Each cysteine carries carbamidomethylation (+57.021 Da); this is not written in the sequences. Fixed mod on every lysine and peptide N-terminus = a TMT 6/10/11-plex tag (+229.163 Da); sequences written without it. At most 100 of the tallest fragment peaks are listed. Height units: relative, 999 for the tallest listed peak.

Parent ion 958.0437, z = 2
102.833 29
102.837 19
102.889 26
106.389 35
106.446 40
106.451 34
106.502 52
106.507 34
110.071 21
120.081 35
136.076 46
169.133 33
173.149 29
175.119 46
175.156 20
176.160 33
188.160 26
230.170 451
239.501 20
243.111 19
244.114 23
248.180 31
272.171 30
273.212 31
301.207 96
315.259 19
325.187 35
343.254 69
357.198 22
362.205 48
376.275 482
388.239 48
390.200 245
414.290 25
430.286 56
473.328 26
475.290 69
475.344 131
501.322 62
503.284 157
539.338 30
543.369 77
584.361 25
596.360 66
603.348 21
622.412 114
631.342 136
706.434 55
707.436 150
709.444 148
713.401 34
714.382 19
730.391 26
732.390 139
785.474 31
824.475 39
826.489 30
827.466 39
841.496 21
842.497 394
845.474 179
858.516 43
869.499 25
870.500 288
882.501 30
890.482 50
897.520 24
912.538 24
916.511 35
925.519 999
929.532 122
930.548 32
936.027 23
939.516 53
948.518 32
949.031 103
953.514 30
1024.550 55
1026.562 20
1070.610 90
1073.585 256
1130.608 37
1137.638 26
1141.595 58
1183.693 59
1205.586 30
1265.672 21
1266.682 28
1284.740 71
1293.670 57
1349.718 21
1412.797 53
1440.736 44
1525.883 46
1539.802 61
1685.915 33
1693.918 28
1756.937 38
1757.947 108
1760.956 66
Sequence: CIQTLIDGYFVK
Chance of being right: 99%
Modifications: only the fixed ones
Formula: C83[13C]8H145N17[15N]2O23S
Monoisotopic mass: 1914.0691 Da
Precursor mass error: +2.0 ppm
Matched intensity: 48%
From protein: sulfate adenylyltransferase (sat, A0A6P1ZKR7)
Protein's organism: Oceanidesulfovibrio marinus
Order not fixed by the main ion series: I6-D7
Assigned peaks: immonium F at 120.081; immonium Y at 136.076; cleaved tag at 230.170; a1 at 362.205; y1 at 376.275; b1 at 390.200; a2 at 475.290; y2 at 475.344; b2 at 503.284; a3 at 603.348; y3 at 622.412; b3 at 631.342; b4-H2O at 714.382; b4 at 732.390; y4 at 785.474; b5-H2O at 827.466; y5 at 842.497; b5 at 845.474; y6-H2O at 939.516; p-H2O(2+) at 949.031; y7 at 1070.610; b7 at 1073.585; b8 at 1130.608; y8 at 1183.693; a9 at 1265.672; y9 at 1284.740; b9 at 1293.670; y10 at 1412.797; b10 at 1440.736; y11 at 1525.883; b11 at 1539.802
Further peaks fit a co-eluting peptide: ASLM[Oxidation]ELAEDLGYK [z=2] - b2 at 388.239; b3 at 501.322; y2 at 539.338; y3 at 596.360; y4 at 709.444; y5 at 824.475; b6 at 890.482; y6 at 953.514; y7 at 1024.550; y8 at 1137.638; b9 at 1205.586; y9 at 1266.682

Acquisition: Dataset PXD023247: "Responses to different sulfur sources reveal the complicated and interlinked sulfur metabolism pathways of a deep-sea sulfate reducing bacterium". Sample organism: Oceanidesulfovibrio marinus. The sample: run type: fraction series; strain: CS1; material: cells. Cleavage enzyme: trypsin. How were the spectra acquired? On Q Exactive Plus, using HCD.